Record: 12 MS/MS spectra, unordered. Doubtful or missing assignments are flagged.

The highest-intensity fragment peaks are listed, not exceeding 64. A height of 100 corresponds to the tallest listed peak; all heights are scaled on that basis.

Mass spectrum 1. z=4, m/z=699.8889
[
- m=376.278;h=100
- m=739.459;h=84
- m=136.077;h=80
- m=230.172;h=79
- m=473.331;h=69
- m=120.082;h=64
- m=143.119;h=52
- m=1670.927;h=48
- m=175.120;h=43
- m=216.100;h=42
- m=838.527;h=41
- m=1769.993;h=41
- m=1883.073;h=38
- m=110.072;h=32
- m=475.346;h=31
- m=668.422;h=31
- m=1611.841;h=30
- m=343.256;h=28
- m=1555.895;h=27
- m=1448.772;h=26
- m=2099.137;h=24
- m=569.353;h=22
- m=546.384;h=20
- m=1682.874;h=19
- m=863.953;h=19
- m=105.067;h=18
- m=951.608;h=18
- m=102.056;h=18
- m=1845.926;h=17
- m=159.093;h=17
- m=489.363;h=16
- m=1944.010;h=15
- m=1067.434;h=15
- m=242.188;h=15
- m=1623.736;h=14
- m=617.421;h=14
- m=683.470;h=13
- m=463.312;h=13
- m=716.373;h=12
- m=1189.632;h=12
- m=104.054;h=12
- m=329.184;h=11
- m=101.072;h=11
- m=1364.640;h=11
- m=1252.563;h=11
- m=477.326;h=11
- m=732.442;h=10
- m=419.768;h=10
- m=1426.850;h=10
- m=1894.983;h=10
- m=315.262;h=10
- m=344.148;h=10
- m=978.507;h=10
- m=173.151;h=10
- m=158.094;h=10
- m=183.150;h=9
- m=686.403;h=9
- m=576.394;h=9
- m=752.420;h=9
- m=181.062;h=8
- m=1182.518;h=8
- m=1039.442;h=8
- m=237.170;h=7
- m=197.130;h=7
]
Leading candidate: unassigned

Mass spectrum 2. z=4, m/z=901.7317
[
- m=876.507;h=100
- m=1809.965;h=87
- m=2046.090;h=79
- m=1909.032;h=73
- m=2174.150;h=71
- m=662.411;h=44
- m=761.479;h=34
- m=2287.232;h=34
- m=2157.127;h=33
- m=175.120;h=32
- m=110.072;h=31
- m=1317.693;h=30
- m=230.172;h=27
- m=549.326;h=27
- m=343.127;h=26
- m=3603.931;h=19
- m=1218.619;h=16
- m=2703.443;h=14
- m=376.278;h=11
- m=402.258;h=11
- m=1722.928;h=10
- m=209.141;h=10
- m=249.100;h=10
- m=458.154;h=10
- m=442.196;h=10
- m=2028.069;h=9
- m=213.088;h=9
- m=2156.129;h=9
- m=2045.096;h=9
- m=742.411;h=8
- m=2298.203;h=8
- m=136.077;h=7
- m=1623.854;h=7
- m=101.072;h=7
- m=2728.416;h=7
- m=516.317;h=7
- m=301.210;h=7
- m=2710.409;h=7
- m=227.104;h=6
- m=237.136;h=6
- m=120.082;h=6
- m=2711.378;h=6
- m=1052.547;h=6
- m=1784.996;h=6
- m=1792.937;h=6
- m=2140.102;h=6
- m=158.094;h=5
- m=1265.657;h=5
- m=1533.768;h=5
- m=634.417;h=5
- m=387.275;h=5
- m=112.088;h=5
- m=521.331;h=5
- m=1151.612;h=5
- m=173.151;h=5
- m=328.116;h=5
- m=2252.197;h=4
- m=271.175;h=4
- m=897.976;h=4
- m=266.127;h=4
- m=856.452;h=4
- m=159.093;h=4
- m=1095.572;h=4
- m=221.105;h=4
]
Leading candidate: (tmt)-ATFIVDP(ox)DNVIQHVSVNNLNVGRNPEEVLR (0.70) / anything else (0.30)
Labelled peaks: 101.072 immonium Q | 110.072 immonium H | 112.088 immonium R-17 | 120.082 immonium F | 158.094 y1-17 | 175.120 y1 | 209.141 int. HV-28 | 227.104 int. PE | 230.172 whole tag | 237.136 int. HV | 266.127 int. QH | 271.175 y2-17 | 301.210 b1 | 343.127 int. P(ox)DN | 387.275 y3 | 402.258 b2 | 442.196 int. P(ox)DNV | 458.154 int. DP(ox)DN | 516.317 y4 | 521.331 a3 | 549.326 b3 | 634.417 a4 | 662.411 b4 | 742.411 y6 | 761.479 b5 | 856.452 y7 | 876.507 b6 | 897.976 b14(2+) | 1052.547 y9-17 | 1151.612 y10-17 | 1218.619 b9 | 1265.657 y11-17 | 1317.693 b10 | 1623.854 y14 | 1722.928 y15 | 1792.937 y16-17 | 1809.965 y16 | 1909.032 y17 | 2028.069 y18-18 | 2046.090 y18 | 2156.129 y19-18 | 2157.127 y19-17 | 2174.150 y19 | 2287.232 y20 | 2710.409 y24-18 | 2711.378 y24-17 | 2728.416 y24 | 3603.931 precursor

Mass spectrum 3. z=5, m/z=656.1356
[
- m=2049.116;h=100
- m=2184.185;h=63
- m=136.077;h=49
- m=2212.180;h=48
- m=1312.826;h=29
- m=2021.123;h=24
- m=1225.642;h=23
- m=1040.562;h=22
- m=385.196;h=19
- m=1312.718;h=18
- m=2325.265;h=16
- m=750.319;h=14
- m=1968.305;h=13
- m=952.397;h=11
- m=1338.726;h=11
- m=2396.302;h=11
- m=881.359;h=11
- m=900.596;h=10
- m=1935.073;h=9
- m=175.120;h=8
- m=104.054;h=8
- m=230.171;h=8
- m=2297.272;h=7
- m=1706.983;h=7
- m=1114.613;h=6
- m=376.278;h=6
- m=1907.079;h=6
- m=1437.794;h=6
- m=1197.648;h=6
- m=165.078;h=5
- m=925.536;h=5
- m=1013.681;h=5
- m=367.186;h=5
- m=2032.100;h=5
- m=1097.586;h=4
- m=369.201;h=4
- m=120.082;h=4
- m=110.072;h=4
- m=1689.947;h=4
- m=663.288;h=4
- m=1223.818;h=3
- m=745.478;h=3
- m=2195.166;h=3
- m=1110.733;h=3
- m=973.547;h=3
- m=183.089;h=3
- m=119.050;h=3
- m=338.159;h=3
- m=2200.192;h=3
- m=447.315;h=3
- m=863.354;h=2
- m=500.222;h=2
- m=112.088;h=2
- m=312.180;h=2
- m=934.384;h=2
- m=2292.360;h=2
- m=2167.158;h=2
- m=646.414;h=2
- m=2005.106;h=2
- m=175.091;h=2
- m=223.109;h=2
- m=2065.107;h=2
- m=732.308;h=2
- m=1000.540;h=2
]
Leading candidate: (tmt)-DRPVVEDGQIVIRPMNYLAM(ox)SYDH(cam)R (0.75) / anything else (0.25)
Labelled peaks: 104.054 immonium M | 110.072 immonium H | 112.088 immonium R-17 | 136.077 immonium Y | 175.120 y1 | 230.171 whole tag | 369.201 y2 | 663.288 y10-17(2+) | 863.354 y6-18 | 881.359 y6 | 925.536 b6 | 934.384 y7-18 | 952.397 y7 | 1040.562 b7 | 1097.586 b8 | 1197.648 a9 | 1225.642 b9 | 1338.726 b10 | 1437.794 b11 | 1689.947 b13-17 | 1706.983 b13 | 1907.079 a15 | 1935.073 b15 | 2021.123 a16 | 2032.100 b16-17 | 2049.116 b16 | 2184.185 a17 | 2195.166 b17-17 | 2212.180 b17 | 2297.272 a18 | 2325.265 b18 | 2396.302 b19

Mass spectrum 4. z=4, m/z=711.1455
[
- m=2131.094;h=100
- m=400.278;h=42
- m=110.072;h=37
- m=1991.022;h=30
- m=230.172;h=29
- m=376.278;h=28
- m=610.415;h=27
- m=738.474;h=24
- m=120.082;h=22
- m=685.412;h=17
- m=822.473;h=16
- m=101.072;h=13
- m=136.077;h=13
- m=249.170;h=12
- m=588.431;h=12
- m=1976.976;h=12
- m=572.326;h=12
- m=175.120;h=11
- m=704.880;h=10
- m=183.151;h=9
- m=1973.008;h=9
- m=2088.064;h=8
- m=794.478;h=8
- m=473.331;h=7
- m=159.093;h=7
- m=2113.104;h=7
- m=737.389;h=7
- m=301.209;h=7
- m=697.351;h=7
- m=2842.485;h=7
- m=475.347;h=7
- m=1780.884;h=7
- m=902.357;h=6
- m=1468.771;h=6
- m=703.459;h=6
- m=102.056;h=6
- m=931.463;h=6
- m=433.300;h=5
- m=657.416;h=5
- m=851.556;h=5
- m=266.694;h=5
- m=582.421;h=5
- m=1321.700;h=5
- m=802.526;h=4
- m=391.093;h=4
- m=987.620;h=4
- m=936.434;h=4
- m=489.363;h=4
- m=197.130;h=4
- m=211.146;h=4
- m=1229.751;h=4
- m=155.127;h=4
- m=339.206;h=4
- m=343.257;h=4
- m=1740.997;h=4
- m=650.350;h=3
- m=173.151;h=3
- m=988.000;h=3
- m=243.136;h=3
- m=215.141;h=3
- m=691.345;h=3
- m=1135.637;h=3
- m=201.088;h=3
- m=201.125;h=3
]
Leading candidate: (tmt)-AVPIQIPLGAEDHFQGVVDLVK(tmt), carrying a calcium ion in place of two protons (+37.947 Da) at an undetermined site (0.90)
Labelled peaks: 101.072 immonium Q | 110.072 immonium H | 120.082 immonium F | 230.172 whole tag | 301.209 b1 | 339.206 int. PIQ | 376.278 y1 | 400.278 b2 | 475.347 y2 | 582.421 a4 | 588.431 y3 | 610.415 b4 | 703.459 y4 | 738.474 b5 | 802.526 y5 | 851.556 b6 | 1780.884 y14 | 1973.008 y16-18 | 1991.022 y16

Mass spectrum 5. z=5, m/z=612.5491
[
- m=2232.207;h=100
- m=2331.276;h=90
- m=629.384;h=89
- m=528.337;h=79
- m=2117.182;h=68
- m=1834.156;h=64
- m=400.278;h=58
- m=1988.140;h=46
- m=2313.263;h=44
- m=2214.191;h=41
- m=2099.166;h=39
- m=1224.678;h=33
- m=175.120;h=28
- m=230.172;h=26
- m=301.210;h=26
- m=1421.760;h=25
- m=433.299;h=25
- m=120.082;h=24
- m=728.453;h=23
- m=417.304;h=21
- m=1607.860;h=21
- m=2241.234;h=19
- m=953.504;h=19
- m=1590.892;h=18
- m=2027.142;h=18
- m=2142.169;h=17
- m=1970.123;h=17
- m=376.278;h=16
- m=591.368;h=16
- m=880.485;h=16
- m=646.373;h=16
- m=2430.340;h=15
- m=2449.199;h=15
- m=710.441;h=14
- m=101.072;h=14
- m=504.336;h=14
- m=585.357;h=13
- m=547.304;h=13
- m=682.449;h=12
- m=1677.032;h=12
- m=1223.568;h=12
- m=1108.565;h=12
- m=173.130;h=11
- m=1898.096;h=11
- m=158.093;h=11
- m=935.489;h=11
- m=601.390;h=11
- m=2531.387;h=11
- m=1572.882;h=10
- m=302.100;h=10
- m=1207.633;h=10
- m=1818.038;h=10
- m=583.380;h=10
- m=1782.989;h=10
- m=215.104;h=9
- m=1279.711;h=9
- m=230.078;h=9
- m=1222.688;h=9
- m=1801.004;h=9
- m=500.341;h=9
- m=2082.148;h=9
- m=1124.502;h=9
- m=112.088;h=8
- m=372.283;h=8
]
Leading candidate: (tmt)-AVQTVVDEGLARPTLIGRP(ox)H(cam)VIQMR (0.75) / anything else (0.25)
Labelled peaks: 101.072 immonium Q | 112.088 immonium R-17 | 158.093 y1-17 | 175.120 y1 | 215.104 int. VD | 230.172 whole tag | 301.210 b1 | 302.100 int. DEG | 372.283 a2 | 400.278 b2 | 500.341 a3 | 528.337 b3 | 547.304 y4 | 601.390 a4 | 629.384 b4 | 646.373 y5 | 710.441 b5-18 | 728.453 b5 | 953.504 y7 | 1224.678 b10-17 | 1279.711 y10 | 1572.882 y13-18 | 1590.892 y13 | 1801.004 y15-17 | 1818.038 y15 | 1970.123 y17-18 | 1988.140 y17 | 2099.166 y18-18 | 2117.182 y18 | 2214.191 y19-18 | 2232.207 y19 | 2313.263 y20-18 | 2331.276 y20 | 2430.340 y21 | 2531.387 y22

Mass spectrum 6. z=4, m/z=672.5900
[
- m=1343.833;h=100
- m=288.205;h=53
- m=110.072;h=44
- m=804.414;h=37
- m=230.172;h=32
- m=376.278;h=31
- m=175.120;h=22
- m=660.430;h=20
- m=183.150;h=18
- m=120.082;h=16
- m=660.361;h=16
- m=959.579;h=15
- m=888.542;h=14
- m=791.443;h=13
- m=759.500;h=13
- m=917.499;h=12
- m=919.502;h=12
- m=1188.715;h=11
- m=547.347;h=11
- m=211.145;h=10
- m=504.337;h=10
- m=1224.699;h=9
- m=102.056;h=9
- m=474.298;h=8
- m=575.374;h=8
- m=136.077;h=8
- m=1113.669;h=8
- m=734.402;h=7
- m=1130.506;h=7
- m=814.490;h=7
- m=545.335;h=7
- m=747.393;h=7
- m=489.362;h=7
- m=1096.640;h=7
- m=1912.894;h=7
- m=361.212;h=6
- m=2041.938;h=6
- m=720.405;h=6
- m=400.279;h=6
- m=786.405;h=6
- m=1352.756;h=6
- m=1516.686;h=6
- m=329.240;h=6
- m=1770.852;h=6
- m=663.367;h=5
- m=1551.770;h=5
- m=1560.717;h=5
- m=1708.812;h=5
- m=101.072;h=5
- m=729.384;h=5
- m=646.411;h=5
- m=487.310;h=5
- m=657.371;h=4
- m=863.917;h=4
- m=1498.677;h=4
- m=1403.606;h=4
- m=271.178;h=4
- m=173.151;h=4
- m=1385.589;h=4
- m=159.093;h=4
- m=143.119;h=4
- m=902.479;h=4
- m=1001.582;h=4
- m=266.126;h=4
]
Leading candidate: (tmt)-MLADSGLPIISADTMEEAAQK(tmt) and a calcium ion in place of two protons (+37.947 Da), position not fixed by the fragments (0.90)
Labelled peaks: 101.072 immonium Q | 102.056 immonium E | 230.172 whole tag | 361.212 b1 | 376.278 y1 | 474.298 b2 | 487.310 y2-17 | 504.337 y2 | 545.335 b3 | 575.374 y3 | 646.411 y4 | 660.361 b4 | 729.384 b5-18 | 747.393 b5 | 786.405 b6-18 | 804.414 b6 | 917.499 b7 | 1560.717 y12 | 1770.852 y14 | 1912.894 b16 | 2041.938 b17

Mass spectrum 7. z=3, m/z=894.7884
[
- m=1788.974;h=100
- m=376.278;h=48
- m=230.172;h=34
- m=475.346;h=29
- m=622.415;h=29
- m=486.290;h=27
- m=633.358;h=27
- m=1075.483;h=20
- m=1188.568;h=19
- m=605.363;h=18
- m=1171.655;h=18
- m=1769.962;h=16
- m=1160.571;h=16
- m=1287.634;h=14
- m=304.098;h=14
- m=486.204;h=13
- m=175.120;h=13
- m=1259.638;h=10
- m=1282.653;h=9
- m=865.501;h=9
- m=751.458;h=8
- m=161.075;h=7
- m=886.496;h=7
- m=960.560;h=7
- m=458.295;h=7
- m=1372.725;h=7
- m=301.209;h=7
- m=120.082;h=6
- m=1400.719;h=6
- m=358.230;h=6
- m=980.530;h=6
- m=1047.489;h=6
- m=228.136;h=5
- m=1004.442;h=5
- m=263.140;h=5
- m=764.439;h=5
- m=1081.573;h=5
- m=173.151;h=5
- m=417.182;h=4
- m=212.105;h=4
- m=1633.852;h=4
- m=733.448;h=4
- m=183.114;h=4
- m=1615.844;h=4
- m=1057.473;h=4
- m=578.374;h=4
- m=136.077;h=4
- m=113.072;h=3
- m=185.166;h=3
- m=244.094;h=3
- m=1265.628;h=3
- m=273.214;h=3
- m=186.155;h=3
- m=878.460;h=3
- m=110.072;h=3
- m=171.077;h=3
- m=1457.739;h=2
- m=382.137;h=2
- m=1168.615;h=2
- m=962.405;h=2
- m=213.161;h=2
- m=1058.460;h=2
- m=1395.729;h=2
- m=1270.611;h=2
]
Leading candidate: LNGDFADRDAIVLGGSTDNEFVK(tmt) (0.99)
Labelled peaks: 120.082 immonium F | 228.136 b2 | 230.172 whole tag | 376.278 y1 | 475.346 y2 | 622.415 y3 | 733.448 y4-18 | 751.458 y4 | 865.501 y5 | 980.530 y6 | 1004.442 b9 | 1047.489 a10 | 1057.473 b10-18 | 1058.460 b10-17 | 1075.483 b10 | 1081.573 y7 | 1160.571 a11 | 1168.615 y8 | 1188.568 b11 | 1259.638 a12 | 1265.628 y10-17 | 1270.611 b12-17 | 1282.653 y10 | 1287.634 b12 | 1372.725 a13 | 1395.729 y11 | 1400.719 b13 | 1457.739 b14

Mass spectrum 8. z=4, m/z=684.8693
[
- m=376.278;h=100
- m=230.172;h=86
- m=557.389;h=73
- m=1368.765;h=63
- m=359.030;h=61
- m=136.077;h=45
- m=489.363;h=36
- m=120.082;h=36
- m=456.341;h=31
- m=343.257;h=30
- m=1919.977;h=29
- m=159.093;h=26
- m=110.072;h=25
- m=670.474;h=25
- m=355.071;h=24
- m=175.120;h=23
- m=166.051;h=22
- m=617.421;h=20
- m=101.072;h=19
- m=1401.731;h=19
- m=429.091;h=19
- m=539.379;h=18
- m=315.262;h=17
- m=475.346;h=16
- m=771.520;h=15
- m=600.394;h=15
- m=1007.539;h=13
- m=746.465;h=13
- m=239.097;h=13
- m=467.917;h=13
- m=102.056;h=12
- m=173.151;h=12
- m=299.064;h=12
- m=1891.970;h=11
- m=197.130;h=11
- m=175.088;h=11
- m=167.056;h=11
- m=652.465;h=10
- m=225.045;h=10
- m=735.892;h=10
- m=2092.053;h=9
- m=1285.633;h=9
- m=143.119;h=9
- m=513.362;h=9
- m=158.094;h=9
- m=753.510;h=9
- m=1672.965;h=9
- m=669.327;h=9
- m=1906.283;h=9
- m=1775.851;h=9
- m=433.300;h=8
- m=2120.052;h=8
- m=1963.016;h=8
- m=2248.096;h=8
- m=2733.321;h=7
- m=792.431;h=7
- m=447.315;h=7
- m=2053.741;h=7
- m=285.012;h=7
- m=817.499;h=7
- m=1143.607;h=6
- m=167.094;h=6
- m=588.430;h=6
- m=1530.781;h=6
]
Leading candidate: (tmt)-ILTITQGTYDGVLYNAEQIK(tmt) with a calcium ion in place of two protons (+37.947 Da); the site is not settled (0.90)
Labelled peaks: 101.072 immonium Q | 102.056 immonium E | 136.077 immonium Y | 230.172 whole tag | 315.262 a1 | 343.257 b1 | 376.278 y1 | 456.341 b2 | 489.363 y2 | 539.379 b3-18 | 557.389 b3 | 600.394 y3-17 | 617.421 y3 | 652.465 b4-18 | 670.474 b4 | 746.465 y4 | 753.510 b5-18 | 771.520 b5 | 817.499 y5 | 1891.970 a15 | 1919.977 b15 | 2092.053 a17 | 2120.052 b17 | 2248.096 b18

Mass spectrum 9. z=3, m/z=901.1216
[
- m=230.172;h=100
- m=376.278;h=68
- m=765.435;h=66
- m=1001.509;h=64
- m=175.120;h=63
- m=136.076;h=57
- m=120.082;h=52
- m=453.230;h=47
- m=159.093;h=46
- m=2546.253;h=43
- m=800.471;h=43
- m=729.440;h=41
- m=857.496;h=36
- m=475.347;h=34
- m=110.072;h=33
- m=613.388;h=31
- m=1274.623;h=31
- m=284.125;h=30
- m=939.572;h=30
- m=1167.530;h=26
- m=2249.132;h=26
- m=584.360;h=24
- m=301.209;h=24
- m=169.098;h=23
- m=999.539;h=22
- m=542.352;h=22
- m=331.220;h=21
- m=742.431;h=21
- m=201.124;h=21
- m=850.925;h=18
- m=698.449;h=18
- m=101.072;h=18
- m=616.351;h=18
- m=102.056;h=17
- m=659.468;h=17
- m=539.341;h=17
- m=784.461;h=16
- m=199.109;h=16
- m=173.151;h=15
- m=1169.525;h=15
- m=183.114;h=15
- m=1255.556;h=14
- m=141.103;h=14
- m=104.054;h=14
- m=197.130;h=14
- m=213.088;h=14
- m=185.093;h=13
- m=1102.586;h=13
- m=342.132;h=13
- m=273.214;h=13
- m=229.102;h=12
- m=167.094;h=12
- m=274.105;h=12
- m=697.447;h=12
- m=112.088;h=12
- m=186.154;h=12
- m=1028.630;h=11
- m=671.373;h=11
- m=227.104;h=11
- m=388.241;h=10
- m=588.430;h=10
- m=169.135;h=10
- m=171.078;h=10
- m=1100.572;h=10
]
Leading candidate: (tmt)-AAGLAESGDVVLLSPAC(cam)ASLDMFR with a sodium ion in place of a proton (+21.982 Da) (unlocalised) (0.40) / anything else (0.60)
Labelled peaks: 102.056 immonium E | 104.054 immonium M | 112.088 immonium R-17 | 120.082 immonium F | 175.120 y1 | 230.172 whole tag | 273.214 a1 | 274.105 int. ESG | 301.209 b1 | 453.230 y3 | 542.352 b4 | 613.388 b5 | 742.431 b6 | 850.925 y15(2+) | 1001.509 b9 | 1100.572 b10 | 2249.132 b21

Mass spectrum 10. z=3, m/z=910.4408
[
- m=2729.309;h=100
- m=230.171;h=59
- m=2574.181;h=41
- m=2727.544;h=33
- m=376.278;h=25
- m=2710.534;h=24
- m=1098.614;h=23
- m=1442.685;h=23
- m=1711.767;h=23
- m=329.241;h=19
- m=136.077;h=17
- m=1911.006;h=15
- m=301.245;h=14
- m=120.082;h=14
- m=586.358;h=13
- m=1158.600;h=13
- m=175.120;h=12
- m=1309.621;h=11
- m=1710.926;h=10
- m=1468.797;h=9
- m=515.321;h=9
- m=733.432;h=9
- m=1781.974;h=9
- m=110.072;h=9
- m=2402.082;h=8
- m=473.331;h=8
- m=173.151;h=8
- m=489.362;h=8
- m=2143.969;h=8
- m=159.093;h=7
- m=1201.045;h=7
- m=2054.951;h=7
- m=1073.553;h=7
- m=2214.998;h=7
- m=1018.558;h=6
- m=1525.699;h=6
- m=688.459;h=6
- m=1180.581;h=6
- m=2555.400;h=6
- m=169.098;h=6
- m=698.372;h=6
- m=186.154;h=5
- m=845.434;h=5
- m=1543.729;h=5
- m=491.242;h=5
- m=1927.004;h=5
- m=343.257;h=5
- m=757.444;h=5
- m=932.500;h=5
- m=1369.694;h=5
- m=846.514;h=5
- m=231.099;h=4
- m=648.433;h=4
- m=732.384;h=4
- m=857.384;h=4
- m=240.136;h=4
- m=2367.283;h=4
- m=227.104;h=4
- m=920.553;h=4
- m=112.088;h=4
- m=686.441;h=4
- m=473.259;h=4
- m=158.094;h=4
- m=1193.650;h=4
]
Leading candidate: (tmt)-VWAFLGDGETDEPESLGAIGMAGR with a sodium ion in place of a proton (+21.982 Da) (unlocalised) (0.90)
Labelled peaks: 112.088 immonium R-17 | 120.082 immonium F | 158.094 y1-17 | 159.093 immonium W | 175.120 y1 | 230.171 whole tag | 301.245 a1 | 329.241 b1 | 491.242 y5 | 515.321 b2 | 586.358 b3 | 732.384 y8 | 733.432 b4 | 846.514 b5 | 932.500 y10 | 1018.558 b7 | 1158.600 y12 | 1201.045 y23(2+) | 1309.621 y13 | 1525.699 y15 | 1711.767 y17 | 2054.951 b17 | 2143.969 y21 | 2214.998 y22 | 2729.309 precursor

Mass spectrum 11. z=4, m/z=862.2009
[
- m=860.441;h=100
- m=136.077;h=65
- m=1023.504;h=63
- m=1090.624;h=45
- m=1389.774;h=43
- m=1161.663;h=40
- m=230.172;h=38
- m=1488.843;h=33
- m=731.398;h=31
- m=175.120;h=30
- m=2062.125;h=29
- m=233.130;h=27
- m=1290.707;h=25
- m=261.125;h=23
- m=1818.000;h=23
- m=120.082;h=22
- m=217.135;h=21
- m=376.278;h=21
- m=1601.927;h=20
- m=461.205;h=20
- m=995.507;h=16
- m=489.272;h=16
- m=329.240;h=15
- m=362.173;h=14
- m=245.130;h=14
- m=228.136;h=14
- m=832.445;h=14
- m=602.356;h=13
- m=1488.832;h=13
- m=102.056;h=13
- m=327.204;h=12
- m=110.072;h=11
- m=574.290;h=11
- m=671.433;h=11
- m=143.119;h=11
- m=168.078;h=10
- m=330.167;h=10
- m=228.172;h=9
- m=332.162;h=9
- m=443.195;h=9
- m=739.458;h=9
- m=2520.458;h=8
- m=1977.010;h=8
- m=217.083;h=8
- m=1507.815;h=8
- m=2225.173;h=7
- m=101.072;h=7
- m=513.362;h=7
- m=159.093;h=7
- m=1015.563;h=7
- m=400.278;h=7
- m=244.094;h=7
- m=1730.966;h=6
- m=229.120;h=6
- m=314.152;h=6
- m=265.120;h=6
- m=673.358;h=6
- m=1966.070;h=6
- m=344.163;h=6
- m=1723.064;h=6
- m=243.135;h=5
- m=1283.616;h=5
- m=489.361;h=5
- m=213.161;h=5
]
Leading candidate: (tmt)-VC(cam)LEEYPYTPFSEIVVEAPQAFK(tmt)DR (0.99)
Labelled peaks: 101.072 immonium Q | 102.056 immonium E | 120.082 immonium F | 136.077 immonium Y | 175.120 y1 | 213.161 int. IV | 217.083 int. SE | 217.135 int. PF-28 | 229.120 int. VE | 230.172 whole tag | 233.130 int. YP-28 | 243.135 int. LE | 245.130 int. PF | 261.125 int. YP | 265.120 int. YT | 314.152 int. PFS-18 | 329.240 b1 | 330.167 int. SEI | 332.162 int. PFS | 344.163 int. PYT-18 | 362.173 int. PYT | 461.205 int. PFSE | 489.272 b2 | 574.290 int. PFSEI | 602.356 b3 | 673.358 int. PFSEIV | 731.398 b4 | 832.445 a5 | 860.441 b5 | 995.507 a6 | 1023.504 b6 | 1090.624 y7 | 1161.663 y8 | 1283.616 b8 | 1290.707 y9 | 1389.774 y10 | 1488.832 y11 | 1601.927 y12 | 1730.966 y13 | 1818.000 y14 | 2062.125 y16

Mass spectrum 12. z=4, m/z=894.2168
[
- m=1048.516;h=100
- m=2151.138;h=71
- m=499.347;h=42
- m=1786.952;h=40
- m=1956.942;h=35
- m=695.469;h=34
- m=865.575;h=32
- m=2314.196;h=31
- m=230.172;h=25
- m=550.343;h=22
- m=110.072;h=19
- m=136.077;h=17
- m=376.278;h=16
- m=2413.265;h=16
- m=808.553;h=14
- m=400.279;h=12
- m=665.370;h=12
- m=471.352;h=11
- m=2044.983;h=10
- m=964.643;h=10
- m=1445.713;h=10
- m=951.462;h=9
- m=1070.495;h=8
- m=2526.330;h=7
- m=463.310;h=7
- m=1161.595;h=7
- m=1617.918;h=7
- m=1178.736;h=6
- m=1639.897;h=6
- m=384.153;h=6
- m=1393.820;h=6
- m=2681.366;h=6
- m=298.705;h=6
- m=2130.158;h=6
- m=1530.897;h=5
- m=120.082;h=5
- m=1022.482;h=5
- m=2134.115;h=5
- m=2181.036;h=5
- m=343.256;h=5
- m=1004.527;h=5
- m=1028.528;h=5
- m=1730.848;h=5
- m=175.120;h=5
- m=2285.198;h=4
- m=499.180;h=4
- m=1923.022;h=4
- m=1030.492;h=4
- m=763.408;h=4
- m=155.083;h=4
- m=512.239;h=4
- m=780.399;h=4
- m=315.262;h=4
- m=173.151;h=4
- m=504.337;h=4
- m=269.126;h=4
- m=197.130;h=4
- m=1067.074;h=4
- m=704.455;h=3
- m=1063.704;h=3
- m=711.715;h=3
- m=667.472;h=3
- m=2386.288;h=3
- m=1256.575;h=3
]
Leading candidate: (tmt)-LGVPVIGVVDTNHSPEGIDYVIPGNDDSSK(tmt) plus a sodium ion in place of a proton (+21.982 Da), site not determined (0.90)
Labelled peaks: 110.072 immonium H | 136.077 immonium Y | 155.083 int. PG | 197.130 int. VP | 230.172 whole tag | 269.126 int. PGN | 315.262 a1 | 343.256 b1 | 376.278 y1 | 384.153 int. PGND | 400.279 b2 | 463.310 y2 | 471.352 a3 | 499.180 int. PGNDD | 499.347 b3 | 550.343 y3 | 665.370 y4 | 667.472 a5 | 695.469 b5 | 780.399 y5 | 808.553 b6 | 865.575 b7 | 951.462 y7 | 964.643 b8 | 1022.482 y17(2+) | 1048.516 y8 | 1063.704 b9 | 1067.074 b19-18(2+) | 1161.595 y9 | 1178.736 b10 | 1393.820 b12 | 1530.897 b13 | 1617.918 b14 | 1923.022 b17 | 1956.942 y16 | 2134.115 b19-17 | 2151.138 b19 | 2181.036 y18 | 2314.196 b20 | 2413.265 b21 | 2526.330 b22

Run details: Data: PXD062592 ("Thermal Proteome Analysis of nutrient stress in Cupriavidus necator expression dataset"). Biological source: Cupriavidus necator H16. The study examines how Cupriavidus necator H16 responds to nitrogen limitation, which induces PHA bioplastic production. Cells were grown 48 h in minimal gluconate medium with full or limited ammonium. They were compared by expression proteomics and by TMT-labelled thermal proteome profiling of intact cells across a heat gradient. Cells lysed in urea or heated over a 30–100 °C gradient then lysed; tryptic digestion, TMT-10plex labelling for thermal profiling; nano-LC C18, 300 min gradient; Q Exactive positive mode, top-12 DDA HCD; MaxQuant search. The proteins were cleaved with trypsin. The measurements were made on Q Exactive. Fragments with a clear isotope pattern were recalculated as singly charged ions.